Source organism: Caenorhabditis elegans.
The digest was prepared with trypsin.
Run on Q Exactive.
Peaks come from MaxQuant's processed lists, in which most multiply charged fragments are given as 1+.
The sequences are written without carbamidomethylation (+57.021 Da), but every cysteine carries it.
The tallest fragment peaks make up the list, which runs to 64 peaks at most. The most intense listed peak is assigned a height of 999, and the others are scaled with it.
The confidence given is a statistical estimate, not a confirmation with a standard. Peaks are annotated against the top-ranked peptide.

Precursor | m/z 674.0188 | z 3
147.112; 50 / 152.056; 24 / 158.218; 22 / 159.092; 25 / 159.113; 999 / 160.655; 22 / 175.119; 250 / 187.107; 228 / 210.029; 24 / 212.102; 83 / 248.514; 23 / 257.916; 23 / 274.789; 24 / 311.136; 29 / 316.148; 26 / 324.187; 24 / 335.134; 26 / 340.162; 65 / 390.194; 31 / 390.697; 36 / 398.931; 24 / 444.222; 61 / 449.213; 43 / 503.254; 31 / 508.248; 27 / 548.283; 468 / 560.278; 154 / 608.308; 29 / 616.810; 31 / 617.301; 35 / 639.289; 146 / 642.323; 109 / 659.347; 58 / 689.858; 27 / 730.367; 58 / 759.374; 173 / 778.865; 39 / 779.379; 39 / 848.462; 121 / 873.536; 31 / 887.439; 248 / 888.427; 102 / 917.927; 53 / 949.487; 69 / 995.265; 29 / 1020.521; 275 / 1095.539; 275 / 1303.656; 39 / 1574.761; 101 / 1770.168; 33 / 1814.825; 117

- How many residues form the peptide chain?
  17 residues.

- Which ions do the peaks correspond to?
  y1 (147.112), internal PNQ (340.162), y6++ (390.194), b7++ (444.222), b3 (449.213), b4 (548.283), y5 (642.323), b12++ (689.858), b6 (759.374), y6 (779.379), b7 (887.439), y8 (949.487), y9 (1020.521)

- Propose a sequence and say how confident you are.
  RYEVPNQIAGIHFSFNK (99%)

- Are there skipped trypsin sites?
  No cut occurred after R1, so the count is 1.